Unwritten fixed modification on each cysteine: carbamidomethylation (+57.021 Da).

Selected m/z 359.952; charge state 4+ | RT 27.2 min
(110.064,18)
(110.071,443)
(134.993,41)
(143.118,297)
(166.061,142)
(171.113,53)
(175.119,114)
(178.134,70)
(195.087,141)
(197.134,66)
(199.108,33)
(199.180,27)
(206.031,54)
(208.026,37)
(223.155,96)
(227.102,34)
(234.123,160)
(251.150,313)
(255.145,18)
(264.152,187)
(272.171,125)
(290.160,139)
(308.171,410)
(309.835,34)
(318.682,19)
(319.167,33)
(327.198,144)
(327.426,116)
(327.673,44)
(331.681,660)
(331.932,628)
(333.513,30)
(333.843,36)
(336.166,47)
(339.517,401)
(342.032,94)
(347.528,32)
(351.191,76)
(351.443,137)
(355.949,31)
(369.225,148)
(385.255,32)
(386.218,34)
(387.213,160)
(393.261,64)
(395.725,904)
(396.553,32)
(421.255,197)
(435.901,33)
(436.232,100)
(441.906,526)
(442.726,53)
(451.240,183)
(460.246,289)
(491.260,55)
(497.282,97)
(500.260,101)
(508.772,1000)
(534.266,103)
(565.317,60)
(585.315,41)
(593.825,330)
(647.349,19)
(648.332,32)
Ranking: {"LHGLPEHRQPPR": 0.99}
Mods: none; Molecular formula: C63H101N23O16; Theoretical neutral mass: 1435.7797 Da; Bond coverage: 11 of 11; Measured neutral mass: 1435.779 Da
Ion assignments: {"110.071": "H immonium", "143.118": "int. GL-CO", "171.113": "int. GL", "175.119": "y1", "195.087": "int. HG", "199.108": "int. PE-CO", "223.155": "a2", "227.102": "int. PE", "251.150": "b2", "255.145": "y2-NH3", "264.152": "y6³⁺", "272.171": "y2", "290.160": "b3-H2O", "308.171": "b3", "318.682": "y5-NH3²⁺", "327.198": "y5²⁺", "331.681": "y11⁴⁺", "331.932": "y11⁴⁺ M+1", "339.517": "y8³⁺", "369.225": "y3", "387.213": "y6-NH3²⁺", "393.261": "a4", "395.725": "y6²⁺", "421.255": "b4", "441.906": "y11³⁺", "451.240": "y7-H2O²⁺", "460.246": "y7²⁺", "497.282": "y4", "500.260": "y8-NH3²⁺", "508.772": "y8²⁺", "565.317": "y9²⁺", "585.315": "y10-NH3²⁺", "593.825": "y10²⁺", "647.349": "b6"}

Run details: Taxonomy: Homo sapiens. Proteins were subjected to digestion with trypsin. Peptides were fragmented with HCD.